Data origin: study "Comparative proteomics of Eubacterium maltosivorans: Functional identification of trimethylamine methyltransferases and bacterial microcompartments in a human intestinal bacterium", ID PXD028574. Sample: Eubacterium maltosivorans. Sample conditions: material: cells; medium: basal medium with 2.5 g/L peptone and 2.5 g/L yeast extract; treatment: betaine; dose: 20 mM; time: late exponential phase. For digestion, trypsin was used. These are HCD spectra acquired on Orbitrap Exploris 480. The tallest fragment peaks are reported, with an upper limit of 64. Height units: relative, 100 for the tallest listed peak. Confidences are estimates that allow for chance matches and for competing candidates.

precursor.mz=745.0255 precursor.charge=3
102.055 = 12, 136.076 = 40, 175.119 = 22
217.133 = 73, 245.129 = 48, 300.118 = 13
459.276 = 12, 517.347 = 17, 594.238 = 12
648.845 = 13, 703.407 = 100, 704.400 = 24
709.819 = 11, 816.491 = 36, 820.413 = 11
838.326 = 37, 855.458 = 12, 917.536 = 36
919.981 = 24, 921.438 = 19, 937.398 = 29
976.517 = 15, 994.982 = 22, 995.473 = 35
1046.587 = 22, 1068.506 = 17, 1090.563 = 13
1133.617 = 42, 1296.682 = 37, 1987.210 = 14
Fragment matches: 175.119 is y1, 517.347 is y4, 703.407 is y6, 816.491 is y7, 917.536 is y8, 459.276 is y8++, 1046.587 is y9, 1133.617 is y10, 1296.682 is y11, 648.845 is y11++, 820.413 is y14++, 921.438 is y16++, 994.982 is y17++, 1068.506 is y18++, 245.129 is b2, 838.326 is b7, 937.398 is b8, 217.133 is a2, 102.055 is imm E, 136.076 is imm Y
Putative peptide: PFFSDEDVYSETLGETIKR, 0.99
PTMs: none; Molecular formula: C100H149N23O35; Bond coverage: 13 of 18; Protein match: Dihydrodipicolinate reductase (CPZ25_000470, A0A4P9C3A1); Residues: 227-245; Measured neutral mass: 2232.055 Da